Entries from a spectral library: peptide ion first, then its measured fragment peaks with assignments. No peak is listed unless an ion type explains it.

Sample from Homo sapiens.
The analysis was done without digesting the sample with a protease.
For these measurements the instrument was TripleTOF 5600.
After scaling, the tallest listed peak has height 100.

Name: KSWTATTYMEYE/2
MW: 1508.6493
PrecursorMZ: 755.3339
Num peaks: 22
136.077 59 imm Y
148.063 14 y1
203.108 5 TT internal
261.094 11 ME internal
293.115 8 y2-H2O
311.124 38 y2
485.251 8 b4-H2O
503.248 6 b4
556.298 6 b5-H2O
574.307 6 b5
657.336 12 b6-H2O
675.352 9 b6
758.396 9 b7-H2O
776.393 13 b7
921.436 8 b8-H2O
939.463 31 b8
1052.484 24 b9-H2O
1070.507 28 b9
1171.552 6 a10
1181.523 20 b10-H2O
1199.555 100 b10
1362.629 8 b11
Probability correct: 0.99

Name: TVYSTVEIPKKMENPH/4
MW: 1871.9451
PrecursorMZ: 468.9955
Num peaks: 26
136.073 22 imm Y
173.126 45 a2
201.122 19 b2
253.130 9 y2
257.201 5 KK internal
330.163 7 TVE internal
364.185 4 b3
490.753 8 y8(2+)
558.292 35 y14(3+)
611.811 7 y10(2+)
614.339 5 PKKME internal
627.250 4 y5
661.351 12 y11(2+)
728.371 9 PKKMEN internal
755.346 5 y6
755.401 26 y13(2+)
980.491 16 y8
1093.588 5 y9
1204.582 9 y10-H2O
1222.640 6 y10
1404.746 16 y12-H2O
1422.749 23 y12
1492.781 5 y13-NH3
1509.759 36 y13
1654.827 12 y14-H2O
1672.831 100 y14
Probability correct: 0.99

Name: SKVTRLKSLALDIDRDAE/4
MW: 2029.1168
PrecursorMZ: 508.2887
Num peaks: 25
148.061 3 y1
216.130 5 b2
438.271 8 b12(3+)
473.190 2 y4-NH3
490.231 4 y4
500.231 2 y9-H2O(2+)
542.848 3 b10(2+)
587.250 4 y5-H2O
599.385 7 b11(2+)
605.247 26 y5
648.384 2 y17(3+)
656.894 9 b12(2+)
718.335 23 y6
833.359 15 y7
883.565 3 b8-NH3
1169.761 7 a11
1197.770 2 b11
1294.807 3 b12-H2O
1312.816 25 b12
1425.877 3 b13
1522.929 6 b14-H2O
1812.026 3 b16
1815.013 4 y16
1865.073 3 b17-H2O
2030.127 100 prec
Probability correct: 0.99